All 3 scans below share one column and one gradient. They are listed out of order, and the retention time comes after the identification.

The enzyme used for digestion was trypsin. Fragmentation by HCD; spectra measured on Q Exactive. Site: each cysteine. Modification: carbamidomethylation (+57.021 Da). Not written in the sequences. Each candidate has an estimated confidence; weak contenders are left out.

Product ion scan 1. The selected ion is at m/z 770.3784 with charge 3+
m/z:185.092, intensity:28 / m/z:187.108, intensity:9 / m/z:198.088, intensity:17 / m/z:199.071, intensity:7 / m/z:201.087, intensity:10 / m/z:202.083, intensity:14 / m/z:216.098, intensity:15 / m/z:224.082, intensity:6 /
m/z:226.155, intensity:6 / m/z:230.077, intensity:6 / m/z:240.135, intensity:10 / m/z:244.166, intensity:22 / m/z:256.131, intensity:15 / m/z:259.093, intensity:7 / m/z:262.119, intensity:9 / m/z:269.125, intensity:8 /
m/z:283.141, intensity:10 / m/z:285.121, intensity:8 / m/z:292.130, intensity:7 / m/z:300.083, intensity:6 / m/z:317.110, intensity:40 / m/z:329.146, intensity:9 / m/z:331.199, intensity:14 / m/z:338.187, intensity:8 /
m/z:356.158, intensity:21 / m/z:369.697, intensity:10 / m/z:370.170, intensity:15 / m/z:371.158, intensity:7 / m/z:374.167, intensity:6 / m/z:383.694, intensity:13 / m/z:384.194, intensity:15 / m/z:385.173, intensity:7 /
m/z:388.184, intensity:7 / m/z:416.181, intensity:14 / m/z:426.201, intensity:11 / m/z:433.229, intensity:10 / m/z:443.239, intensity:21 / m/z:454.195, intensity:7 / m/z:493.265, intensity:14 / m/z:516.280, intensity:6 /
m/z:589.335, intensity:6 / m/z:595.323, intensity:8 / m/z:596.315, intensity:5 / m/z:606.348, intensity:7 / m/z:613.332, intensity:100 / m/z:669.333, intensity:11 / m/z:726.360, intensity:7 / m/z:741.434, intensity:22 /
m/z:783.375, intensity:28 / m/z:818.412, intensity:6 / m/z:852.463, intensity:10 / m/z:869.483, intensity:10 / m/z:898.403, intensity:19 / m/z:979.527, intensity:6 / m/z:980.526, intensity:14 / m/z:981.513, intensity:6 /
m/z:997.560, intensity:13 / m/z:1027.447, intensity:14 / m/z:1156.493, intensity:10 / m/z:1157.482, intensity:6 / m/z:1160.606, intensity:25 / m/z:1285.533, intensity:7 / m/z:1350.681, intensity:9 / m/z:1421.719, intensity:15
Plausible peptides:
* ASQSVSNDVAW(+3.99)YQQKPGQSPK | 0.90
Annotation: 226.155 -> y2-H2O, 244.166 -> y2, 269.125 -> b3-H2O, 283.141 -> int(PGQ), 317.110 -> int(SND), 329.146 -> int(NDV), 331.199 -> y3, 356.158 -> b4-H2O, 370.170 -> int(PGQS), 374.167 -> b4, 388.184 -> int(SVSN), 416.181 -> int(VSND), 516.280 -> y5, 595.323 -> y6-H2O, 613.332 -> y6, 741.434 -> y7, 818.412 -> y14++, 852.463 -> y8-NH3, 869.483 -> y8, 979.527 -> y9-H2O, 980.526 -> y9-NH3, 1160.606 -> y10, 1350.681 -> y11, 1421.719 -> y12
Recorded at 32.3 min

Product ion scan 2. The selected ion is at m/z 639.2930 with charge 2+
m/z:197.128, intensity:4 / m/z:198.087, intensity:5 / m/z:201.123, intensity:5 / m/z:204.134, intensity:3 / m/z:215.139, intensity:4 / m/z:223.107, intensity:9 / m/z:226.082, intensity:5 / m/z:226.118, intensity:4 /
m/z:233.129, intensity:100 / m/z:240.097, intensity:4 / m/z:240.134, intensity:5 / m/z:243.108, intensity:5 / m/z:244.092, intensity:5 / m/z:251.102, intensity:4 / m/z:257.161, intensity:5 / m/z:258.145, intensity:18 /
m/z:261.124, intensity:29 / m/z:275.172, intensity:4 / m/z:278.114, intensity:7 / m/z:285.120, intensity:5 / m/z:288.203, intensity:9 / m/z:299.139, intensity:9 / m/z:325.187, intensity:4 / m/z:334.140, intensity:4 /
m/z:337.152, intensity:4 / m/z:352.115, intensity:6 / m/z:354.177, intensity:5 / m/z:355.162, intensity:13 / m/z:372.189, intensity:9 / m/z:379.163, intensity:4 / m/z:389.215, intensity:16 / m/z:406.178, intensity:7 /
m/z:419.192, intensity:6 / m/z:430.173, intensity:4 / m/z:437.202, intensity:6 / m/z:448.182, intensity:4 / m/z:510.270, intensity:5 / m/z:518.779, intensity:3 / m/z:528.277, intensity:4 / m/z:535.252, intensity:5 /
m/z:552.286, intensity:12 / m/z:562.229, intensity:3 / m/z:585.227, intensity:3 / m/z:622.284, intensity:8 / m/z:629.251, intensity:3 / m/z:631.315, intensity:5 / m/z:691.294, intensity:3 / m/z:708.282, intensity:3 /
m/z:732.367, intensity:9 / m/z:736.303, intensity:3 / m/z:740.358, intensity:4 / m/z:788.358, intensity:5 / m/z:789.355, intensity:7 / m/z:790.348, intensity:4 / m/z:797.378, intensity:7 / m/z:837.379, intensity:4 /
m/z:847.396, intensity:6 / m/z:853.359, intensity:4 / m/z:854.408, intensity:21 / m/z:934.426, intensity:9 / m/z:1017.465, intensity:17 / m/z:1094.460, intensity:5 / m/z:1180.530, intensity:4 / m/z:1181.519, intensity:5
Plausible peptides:
* PYYGGTSYNQK | 0.99
Annotation: 223.107 -> int(SY-CO), 233.129 -> a2, 243.108 -> int(NQ), 251.102 -> int(SY), 257.161 -> y2-H2O, 258.145 -> y2-NH3, 261.124 -> b2, 275.172 -> y2, 278.114 -> int(YN), 372.189 -> y3-NH3, 379.163 -> int(YGGT), 389.215 -> y3, 406.178 -> b3-H2O, 419.192 -> y8-NH3++, 535.252 -> y4-NH3, 622.284 -> y5-NH3, 740.358 -> y6, 797.378 -> y7, 837.379 -> y8-NH3, 854.408 -> y8, 1017.465 -> y9, 1180.530 -> y10
Recorded at 22.1 min

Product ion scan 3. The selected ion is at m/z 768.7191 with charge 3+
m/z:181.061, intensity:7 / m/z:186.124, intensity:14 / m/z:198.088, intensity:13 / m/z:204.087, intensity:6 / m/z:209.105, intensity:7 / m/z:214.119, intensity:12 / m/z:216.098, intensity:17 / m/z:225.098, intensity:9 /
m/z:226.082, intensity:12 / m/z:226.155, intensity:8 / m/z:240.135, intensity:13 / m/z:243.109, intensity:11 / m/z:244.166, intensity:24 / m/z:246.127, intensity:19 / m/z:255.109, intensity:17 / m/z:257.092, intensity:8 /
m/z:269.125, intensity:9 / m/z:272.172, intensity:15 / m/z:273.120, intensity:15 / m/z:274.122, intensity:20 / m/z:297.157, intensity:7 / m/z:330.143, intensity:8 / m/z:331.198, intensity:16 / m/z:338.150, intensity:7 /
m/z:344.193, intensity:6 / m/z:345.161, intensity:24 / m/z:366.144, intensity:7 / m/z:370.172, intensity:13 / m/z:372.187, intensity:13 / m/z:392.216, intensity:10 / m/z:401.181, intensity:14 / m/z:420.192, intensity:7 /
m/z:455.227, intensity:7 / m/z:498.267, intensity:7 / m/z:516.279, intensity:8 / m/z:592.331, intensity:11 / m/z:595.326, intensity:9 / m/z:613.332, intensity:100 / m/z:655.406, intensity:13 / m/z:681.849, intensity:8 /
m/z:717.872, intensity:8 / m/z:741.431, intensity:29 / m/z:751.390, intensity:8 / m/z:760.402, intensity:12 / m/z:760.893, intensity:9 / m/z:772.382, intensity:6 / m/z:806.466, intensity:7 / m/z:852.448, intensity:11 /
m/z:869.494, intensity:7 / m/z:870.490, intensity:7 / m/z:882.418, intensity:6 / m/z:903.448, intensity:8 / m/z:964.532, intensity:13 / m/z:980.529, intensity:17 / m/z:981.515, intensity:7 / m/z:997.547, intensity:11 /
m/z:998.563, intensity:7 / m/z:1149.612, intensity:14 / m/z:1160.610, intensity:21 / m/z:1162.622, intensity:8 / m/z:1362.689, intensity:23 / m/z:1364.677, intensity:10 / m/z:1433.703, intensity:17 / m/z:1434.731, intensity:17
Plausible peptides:
* ASQNVGTNVAW(+15.99)YQQKPGQSPK | 0.90
Annotation: 226.155 -> y2-H2O, 244.166 -> y2, 255.109 -> int(GTN-H2O), 269.125 -> b3-H2O, 273.120 -> int(GTN), 330.143 -> int(SQN), 331.198 -> y3, 370.172 -> int(PGQS), 372.187 -> int(NVGT), 401.181 -> b4, 420.192 -> int(YQQ), 498.267 -> y5-H2O, 516.279 -> y5, 595.326 -> y6-H2O, 613.332 -> y6, 681.849 -> y11++, 741.431 -> y7, 852.448 -> y8-NH3, 869.494 -> y8, 870.490 -> y8 M+1, 980.529 -> y9-NH3, 997.547 -> y9, 1160.610 -> y10, 1362.689 -> y11, 1433.703 -> y12
Recorded at 30.4 min